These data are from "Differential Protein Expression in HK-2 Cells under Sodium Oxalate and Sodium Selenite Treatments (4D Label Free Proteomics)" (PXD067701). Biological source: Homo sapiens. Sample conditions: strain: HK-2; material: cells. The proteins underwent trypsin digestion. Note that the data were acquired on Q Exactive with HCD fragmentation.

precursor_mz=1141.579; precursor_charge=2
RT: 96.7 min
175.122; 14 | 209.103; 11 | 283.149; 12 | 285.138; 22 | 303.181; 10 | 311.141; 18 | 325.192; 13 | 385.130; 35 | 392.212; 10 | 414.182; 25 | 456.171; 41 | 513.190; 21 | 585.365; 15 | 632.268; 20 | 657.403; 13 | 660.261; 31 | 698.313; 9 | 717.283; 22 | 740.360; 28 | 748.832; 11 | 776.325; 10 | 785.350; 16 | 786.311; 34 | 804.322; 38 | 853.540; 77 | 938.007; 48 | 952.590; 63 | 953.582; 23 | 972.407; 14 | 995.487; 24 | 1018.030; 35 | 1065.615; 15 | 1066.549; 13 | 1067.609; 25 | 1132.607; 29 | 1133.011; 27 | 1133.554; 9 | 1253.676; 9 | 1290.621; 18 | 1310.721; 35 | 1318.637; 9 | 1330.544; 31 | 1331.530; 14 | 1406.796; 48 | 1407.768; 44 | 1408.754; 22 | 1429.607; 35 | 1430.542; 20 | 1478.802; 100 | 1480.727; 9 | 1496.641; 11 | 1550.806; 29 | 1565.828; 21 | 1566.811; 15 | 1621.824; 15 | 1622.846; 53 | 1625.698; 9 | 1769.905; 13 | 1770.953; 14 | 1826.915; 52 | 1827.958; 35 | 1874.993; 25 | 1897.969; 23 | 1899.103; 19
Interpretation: SC[+57.0215]HAGFGSPAGWDVPVGALIQR
Posterior probability: 0.99
Modified residues: carbamidomethylation on C2 | Calculated monoisotopic mass: 2281.1062 Da | Cleavages seen: 15 of 21 | Protein: Melanotransferrin (MELTF, P08582) | Protein positions: 475-496 | Species: Homo sapiens | Measured neutral mass: 2281.143 Da | Stretches of unproven order: S1-C2, P9-A10, P15-V16, G17-I20
Annotation:
1478.802 → y14
853.540 → y8
952.590 → y9
1622.846 → y16
456.171 → b4
804.322 → b8
1310.721 → y12
1018.030 → y20++
1429.607 → b14
385.130 → b3
786.311 → b8-H2O
660.261 → b6
1330.544 → b13
1067.609 → y10
1897.969 → y19
717.283 → b7
513.190 → b5
1565.828 → y15
972.407 → b10
175.122 → y1
1769.905 → y17
657.403 → y6
209.103 → internal HA
303.181 → y2
1253.676 → y11
1625.698 → b16